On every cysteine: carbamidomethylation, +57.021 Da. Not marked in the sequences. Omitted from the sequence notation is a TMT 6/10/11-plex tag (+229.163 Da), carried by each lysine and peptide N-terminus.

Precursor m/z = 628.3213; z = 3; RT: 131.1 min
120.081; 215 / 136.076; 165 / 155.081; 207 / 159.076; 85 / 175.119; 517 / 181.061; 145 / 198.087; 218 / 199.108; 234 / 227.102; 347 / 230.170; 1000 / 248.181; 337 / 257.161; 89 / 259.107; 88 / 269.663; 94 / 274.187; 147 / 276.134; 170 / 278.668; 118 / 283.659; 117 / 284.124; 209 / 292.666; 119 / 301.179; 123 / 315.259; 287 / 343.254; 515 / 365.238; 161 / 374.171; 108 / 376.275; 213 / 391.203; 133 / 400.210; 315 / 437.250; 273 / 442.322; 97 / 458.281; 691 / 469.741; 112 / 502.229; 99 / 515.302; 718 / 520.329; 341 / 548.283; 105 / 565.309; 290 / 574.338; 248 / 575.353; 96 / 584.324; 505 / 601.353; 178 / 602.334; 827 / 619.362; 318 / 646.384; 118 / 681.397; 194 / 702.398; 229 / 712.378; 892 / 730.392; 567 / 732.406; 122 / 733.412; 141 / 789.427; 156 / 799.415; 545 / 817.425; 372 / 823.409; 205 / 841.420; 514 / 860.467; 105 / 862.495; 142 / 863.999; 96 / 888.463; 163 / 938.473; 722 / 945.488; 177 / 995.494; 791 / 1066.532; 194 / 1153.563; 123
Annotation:
- imm. F, 120.081
- imm. Y, 136.076
- int(GP), 155.081
- int(SA), 159.076
- y1, 175.119
- int(PE-CO), 199.108
- int(PE), 227.102
- cleaved tag, 230.170
- y2-NH3, 257.161
- y2, 274.187
- int(FQ), 276.134
- int(GPE), 284.124
- a1, 315.259
- b1, 343.254
- int(PEF), 374.171
- y3, 437.250
- b2, 458.281
- y7 2+, 469.741
- int(PEFQ), 502.229
- b3, 515.302
- y4-NH3, 548.283
- y4, 565.309
- a4, 574.338
- b4-H2O, 584.324
- b4, 602.334
- a5, 702.398
- y5, 712.378
- b5, 730.392
- a6, 789.427
- b6-H2O, 799.415
- b6, 817.425
- y6-H2O, 823.409
- y6, 841.420
- a7, 860.467
- b7, 888.463
- y7, 938.473
- b8, 945.488
- y8, 995.494
- y9, 1066.532
- y10, 1153.563
Candidate: IDGSQSAGPEFQYVR (confident)
Formula: C80[13C]4H128N21[15N]O27
Theoretical neutral mass: 1881.9424 Da
Precursor error: -0.2 ppm
Intensity explained: 78%
Cleavages seen: 14 of 14
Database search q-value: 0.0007
From protein: Collagen alpha-3(VI) chain (COL6A3, P12111)
Location: 1238-1252
Neutral mass: 1881.942 Da
Cleavage: one end was not made by the enzyme

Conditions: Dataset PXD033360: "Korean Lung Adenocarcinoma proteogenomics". The analysed material came from Homo sapiens. Experimental condition: material: lung tissue; clinical group: never-smoker lung adenocarcinoma without EGFR or ALK alteration; extract: tryptic peptides, high-pH reversed-phase fraction, global proteome; fraction: 5. The protease used was trypsin. Note that the data were acquired on Q Exactive with HCD fragmentation.